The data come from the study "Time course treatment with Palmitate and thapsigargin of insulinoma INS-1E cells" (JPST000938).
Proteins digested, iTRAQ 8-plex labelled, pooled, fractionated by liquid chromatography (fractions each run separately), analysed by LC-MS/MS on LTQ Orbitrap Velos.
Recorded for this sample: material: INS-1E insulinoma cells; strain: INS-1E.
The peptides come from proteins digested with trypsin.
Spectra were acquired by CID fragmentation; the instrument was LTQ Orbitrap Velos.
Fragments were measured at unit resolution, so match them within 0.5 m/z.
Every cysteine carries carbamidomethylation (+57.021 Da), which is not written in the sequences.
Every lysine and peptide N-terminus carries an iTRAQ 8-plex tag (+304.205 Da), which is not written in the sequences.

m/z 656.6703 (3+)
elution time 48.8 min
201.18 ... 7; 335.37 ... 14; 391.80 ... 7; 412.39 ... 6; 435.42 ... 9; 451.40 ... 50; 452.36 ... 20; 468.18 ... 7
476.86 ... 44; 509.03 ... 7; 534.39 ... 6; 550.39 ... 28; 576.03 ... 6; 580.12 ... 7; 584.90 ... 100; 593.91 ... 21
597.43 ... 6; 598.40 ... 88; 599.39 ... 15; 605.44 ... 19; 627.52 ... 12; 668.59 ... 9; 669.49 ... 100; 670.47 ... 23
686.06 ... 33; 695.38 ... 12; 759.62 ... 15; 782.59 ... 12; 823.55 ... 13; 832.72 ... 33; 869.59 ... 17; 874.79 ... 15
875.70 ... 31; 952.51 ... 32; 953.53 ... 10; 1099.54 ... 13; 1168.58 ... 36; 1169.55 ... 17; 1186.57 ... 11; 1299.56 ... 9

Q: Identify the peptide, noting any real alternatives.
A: M[+15.9949]DQQEFSIAM[+15.9949]K
ID confidence: 0.99

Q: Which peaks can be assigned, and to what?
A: 335.37 is y3++, 391.80 is y4++, 412.39 is b4++, 435.42 is y5++, 451.40 is y1, 476.86 is b5++, 509.03 is y6++, 550.39 is b6++, 584.90 is b7-H2O++, 593.91 is b7++, 598.40 is y2, 599.39 is y2 13C, 669.49 is y3, 670.47 is y3 13C, 686.06 is b9++, 695.38 is b3, 759.62 is b10++, 782.59 is y4, 823.55 is b4, 869.59 is y5, 952.51 is b5, 953.53 is b5 13C, 1099.54 is b6, 1168.58 is b7-H2O, 1169.55 is b7-H2O 13C, 1186.57 is b7, 1299.56 is b8

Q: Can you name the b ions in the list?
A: b3, b4, b5, b6, b7, b8, b9 and b10.

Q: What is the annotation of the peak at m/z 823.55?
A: What appears at m/z 823.55 is b4, namely the first 4 residues (MDQQ), charge 1+.

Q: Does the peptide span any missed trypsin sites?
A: It has none.